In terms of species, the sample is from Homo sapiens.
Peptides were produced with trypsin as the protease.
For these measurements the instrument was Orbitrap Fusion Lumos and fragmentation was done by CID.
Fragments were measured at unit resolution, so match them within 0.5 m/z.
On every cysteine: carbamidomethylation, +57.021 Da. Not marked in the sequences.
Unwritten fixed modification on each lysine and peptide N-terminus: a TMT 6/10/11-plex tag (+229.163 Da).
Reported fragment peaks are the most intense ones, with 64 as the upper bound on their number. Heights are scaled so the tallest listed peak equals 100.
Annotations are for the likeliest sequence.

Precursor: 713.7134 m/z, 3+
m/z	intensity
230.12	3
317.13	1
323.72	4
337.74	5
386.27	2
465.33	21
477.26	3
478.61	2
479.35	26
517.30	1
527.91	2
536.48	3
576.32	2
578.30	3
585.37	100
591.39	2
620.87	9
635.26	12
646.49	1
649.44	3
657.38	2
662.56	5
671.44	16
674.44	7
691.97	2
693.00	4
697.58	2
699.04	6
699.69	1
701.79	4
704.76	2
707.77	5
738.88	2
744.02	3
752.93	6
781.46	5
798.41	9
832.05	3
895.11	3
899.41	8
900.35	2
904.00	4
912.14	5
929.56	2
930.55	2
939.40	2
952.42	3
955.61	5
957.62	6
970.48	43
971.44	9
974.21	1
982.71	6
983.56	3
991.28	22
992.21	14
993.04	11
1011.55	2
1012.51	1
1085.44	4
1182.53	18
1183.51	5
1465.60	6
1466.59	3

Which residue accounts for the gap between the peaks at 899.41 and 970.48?
Difference 71.07, in line with alanine (A) (residue mass 71.04).

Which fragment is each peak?
  477.26 y5
  578.30 y6 +T
  635.26 y7 +G
  798.41 y8 +Y
  899.41 y9 +T
  970.48 y10 +A
  1085.44 y11 +D
  1182.53 y12 +P
  1465.60 y14 +PW
  912.14 y15^2 +K
  674.44 b2 +SK
  337.74 b2^2
  957.62 b4 +PW
  479.35 b4^2
  585.37 b6^2 +PD
  620.87 b7^2 +A
  671.44 b8^2 +T
  752.93 b9^2 +Y
  832.05 b11^2 +GT
  904.00 b13^2 +GS
  939.40 b14^2 +A
  952.42 y10-H2O
  662.56 b8-H2O^2
  744.02 b9-H2O^2
  895.11 b13-H2O^2
  646.49 a2
  900.35 y9 M+1
  971.44 y10 M+1
  1183.51 y12 M+1
  1466.59 y14 M+1

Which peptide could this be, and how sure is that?
SKPWPDATYGTGSASR
Confidence: 0.99